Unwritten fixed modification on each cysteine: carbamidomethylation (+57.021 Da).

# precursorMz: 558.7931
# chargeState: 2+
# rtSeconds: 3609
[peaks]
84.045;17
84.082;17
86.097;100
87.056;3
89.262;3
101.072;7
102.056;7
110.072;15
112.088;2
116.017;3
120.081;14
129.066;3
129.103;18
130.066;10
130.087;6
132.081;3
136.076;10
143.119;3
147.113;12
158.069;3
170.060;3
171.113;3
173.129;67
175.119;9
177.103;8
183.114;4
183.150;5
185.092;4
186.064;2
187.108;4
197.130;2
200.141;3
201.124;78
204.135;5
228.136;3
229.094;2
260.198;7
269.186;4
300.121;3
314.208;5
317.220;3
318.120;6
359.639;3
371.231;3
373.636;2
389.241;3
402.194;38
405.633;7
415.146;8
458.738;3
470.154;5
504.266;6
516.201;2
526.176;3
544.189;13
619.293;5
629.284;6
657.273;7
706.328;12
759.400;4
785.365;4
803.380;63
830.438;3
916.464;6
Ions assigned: 147.113 y1 | 260.198 y2 | 389.241 y3 | 504.266 y4 | 619.293 y5 | 706.328 y6 | 803.380 y7 | 402.194 y7++ | 916.464 y8 | 458.738 y8++ | 201.124 b2 | 314.208 b3 | 129.103 y1-H2O | 130.087 y1-NH3 | 371.231 y3-H2O | 785.365 y7-H2O | 183.114 b2-H2O | 173.129 a2 | 185.092 internal PS | 300.121 internal PSD | 415.146 internal PSDD | 544.189 internal PSDDE | 657.273 internal PSDDEL | 84.045 Imm-E-H2O | 84.082 Imm-K-NH3 | 86.097 Imm-L/I | 102.056 Imm-E
Peptide candidates:
#1 SLLPSDDELK: high, 99%
Elemental formula: C48H81N11O19
Calculated mass: 1115.5710 Da
Share of listed intensity explained: 74%
Species: Homo sapiens

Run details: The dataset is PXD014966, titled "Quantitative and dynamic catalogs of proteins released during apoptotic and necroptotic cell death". The sample analysed here came from Homo sapiens. Sample details: time: 7 h; method: label-free. Proteolytic enzyme: trypsin. Fragmentation mode: HCD.